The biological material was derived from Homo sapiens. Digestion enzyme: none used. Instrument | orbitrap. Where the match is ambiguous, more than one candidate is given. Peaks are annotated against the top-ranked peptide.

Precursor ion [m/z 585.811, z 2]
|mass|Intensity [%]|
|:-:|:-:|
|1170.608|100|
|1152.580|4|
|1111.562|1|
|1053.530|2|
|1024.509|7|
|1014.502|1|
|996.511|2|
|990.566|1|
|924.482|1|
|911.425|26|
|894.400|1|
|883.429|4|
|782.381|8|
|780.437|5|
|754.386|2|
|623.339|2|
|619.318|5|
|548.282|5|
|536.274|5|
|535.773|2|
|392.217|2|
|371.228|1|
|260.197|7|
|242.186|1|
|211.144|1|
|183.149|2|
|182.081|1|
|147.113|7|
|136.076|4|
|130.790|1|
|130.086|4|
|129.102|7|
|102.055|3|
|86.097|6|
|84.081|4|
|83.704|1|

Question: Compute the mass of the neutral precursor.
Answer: Computed: 1169.607 Da. Method: (m/z − 1.00728) × 2.

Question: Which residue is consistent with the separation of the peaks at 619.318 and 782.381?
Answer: For a gap of 163.063, the match is tyrosine (Y), with residue mass 163.063.

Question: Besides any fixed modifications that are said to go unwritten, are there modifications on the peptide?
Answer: No, none to report.

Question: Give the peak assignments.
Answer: y1 147.113 | y2 260.197 | y5 623.339 | b4 548.282 | b5 619.318 | b6 782.381 | b7 911.425 | b8 1024.509 | y1-H2O 129.102 | y1-NH3 130.086 | y2-H2O 242.186 | y3-H2O 371.228 | y8-H2O 996.511 | b7-NH3 894.400 | a6 754.386 | a7 883.429 | parent 1170.608 | immonium K-NH3 84.081 | immonium L/I 86.097 | immonium E 102.055 | immonium Y 136.076

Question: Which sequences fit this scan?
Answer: RLYDAYELK
Est. probability: 0.99

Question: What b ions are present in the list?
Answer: b4, b5, b6, b7 and b8.

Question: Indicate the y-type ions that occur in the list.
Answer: y1, y2 and y5.

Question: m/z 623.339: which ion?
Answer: The identity of the m/z 623.339 peak is y5: the last 5 residues (AYELK), charge 1+.

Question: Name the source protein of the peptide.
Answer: Annexin A5 (ANXA5, P08758), residues 89 to 97.